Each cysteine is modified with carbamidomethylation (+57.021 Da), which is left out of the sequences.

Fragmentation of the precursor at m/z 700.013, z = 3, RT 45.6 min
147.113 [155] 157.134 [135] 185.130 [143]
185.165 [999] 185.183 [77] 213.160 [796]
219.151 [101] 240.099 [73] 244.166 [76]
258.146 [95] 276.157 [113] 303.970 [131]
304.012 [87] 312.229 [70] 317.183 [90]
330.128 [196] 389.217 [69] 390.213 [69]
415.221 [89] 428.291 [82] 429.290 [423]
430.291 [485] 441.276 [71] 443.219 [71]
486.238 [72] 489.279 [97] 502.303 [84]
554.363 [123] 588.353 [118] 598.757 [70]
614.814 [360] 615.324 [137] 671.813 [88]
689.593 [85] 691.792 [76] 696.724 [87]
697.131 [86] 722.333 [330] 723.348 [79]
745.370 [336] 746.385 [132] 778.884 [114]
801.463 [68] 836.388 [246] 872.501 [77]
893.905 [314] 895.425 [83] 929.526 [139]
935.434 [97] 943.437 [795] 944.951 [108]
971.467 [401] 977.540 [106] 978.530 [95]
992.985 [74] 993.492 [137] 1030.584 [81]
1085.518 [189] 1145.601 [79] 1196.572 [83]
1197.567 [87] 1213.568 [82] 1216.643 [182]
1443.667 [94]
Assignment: IVVDDITEQNPEPKDEEK
Match probability: 0.99
Mods: none | Molecular formula: C89H144N22O36 | Calculated mass: 2097.0114 Da | Intensity explained: 53% | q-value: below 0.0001 | Neutral mass: 2097.017 Da | Stretches of unproven order: P11-E12, P13-E16
Ion assignments:
147.113 [155][y1] 157.134 [135][unknown] 185.130 [143][unknown]
185.165 [999][a2] 185.183 [77][unknown] 213.160 [796][b2]
219.151 [101][unknown] 240.099 [73][unknown] 244.166 [76][unknown]
258.146 [95][y2-H2O] 276.157 [113][y2] 303.970 [131][unknown]
304.012 [87][unknown] 312.229 [70][b3] 317.183 [90][unknown]
330.128 [196][VDD internal] 389.217 [69][unknown] 390.213 [69][unknown]
415.221 [89][unknown] 428.291 [82][unknown] 429.290 [423][unknown]
430.291 [485][unknown] 441.276 [71][unknown] 443.219 [71][unknown]
486.238 [72][y8(2+)] 489.279 [97][unknown] 502.303 [84][unknown]
554.363 [123][unknown] 588.353 [118][unknown] 598.757 [70][unknown]
614.814 [360][unknown] 615.324 [137][unknown] 671.813 [88][y11(2+)]
689.593 [85][unknown] 691.792 [76][unknown] 696.724 [87][unknown]
697.131 [86][unknown] 722.333 [330][y12(2+)] 723.348 [79][unknown]
745.370 [336][y6] 746.385 [132][unknown] 778.884 [114][y13(2+)]
801.463 [68][unknown] 836.388 [246][y14(2+)] 872.501 [77][unknown]
893.905 [314][y15(2+)] 895.425 [83][unknown] 929.526 [139][unknown]
935.434 [97][unknown] 943.437 [795][y16(2+)] 944.951 [108][unknown]
971.467 [401][y8] 977.540 [106][unknown] 978.530 [95][unknown]
992.985 [74][y17(2+)] 993.492 [137][y17(2+) M+1] 1030.584 [81][unknown]
1085.518 [189][y9] 1145.601 [79][unknown] 1196.572 [83][unknown]
1197.567 [87][unknown] 1213.568 [82][y10] 1216.643 [182][unknown]
1443.667 [94][y12]
Likely interfering peptide: AIADTGANVVVTGGR (2+, m/z 700.88): b2 185.130, y4 390.213, y5 489.279, y8 801.463, y9 872.501

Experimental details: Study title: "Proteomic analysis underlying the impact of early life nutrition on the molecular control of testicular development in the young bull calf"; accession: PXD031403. This sample is of Bos taurus origin. Sample conditions: material: testes parenchyma. The digestion used trypsin. Spectra were acquired by HCD fragmentation; the instrument was Q Exactive.